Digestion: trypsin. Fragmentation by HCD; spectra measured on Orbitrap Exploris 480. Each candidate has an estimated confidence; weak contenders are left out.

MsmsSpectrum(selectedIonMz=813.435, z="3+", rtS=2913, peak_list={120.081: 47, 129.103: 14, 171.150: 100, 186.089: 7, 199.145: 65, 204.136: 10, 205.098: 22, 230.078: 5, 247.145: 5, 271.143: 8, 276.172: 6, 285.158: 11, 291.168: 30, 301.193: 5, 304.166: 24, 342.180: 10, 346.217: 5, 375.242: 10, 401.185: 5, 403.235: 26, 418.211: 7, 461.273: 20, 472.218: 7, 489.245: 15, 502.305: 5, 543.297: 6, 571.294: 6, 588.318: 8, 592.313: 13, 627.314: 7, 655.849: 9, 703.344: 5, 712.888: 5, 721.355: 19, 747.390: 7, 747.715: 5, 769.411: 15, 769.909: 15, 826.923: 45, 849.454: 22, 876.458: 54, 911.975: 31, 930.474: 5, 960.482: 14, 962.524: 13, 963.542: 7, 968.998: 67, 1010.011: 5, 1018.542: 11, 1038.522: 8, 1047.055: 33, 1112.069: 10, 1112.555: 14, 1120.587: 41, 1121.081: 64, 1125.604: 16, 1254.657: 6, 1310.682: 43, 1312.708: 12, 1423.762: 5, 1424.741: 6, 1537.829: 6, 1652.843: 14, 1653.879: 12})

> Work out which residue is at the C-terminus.
K, that is, lysine.

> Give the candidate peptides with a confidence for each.
- VVFGVNAVDNIGQYIKEMGISGK, 0.99

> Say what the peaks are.
204.136 [y2], 291.168 [y3], 461.273 [y5], 592.313 [y6], 721.355 [y7], 849.454 [y8], 1125.604 [y10], 1310.682 [y12], 655.849 [y12²⁺], 1423.762 [y13], 1537.829 [y14], 769.411 [y14²⁺], 1652.843 [y15], 826.923 [y15²⁺], 876.458 [y16²⁺], 911.975 [y17²⁺], 968.998 [y18²⁺], 1018.542 [y19²⁺], 1047.055 [y20²⁺], 1120.587 [y21²⁺], 747.390 [y21³⁺], 199.145 [b2], 346.217 [b3], 403.235 [b4], 502.305 [b5], 129.103 [y1-H2O], 703.344 [y7-H2O], 960.482 [y18-NH3²⁺], 1010.011 [y19-NH3²⁺], 1038.522 [y20-NH3²⁺], 1112.069 [y21-NH3²⁺], 171.150 [a2], 375.242 [a4], 186.089 [int(NA)], 205.098 [int(FG)], 230.078 [int(DN)], 247.145 [int(VF)], 271.143 [int(GVN)], 285.158 [int(VNA)], 304.166 [int(VFG)], 342.180 [int(GVNA)], 418.211 [int(FGVN)], 120.081 [immonium F], 769.909 [y14²⁺+i], 1121.081 [y21²⁺+i]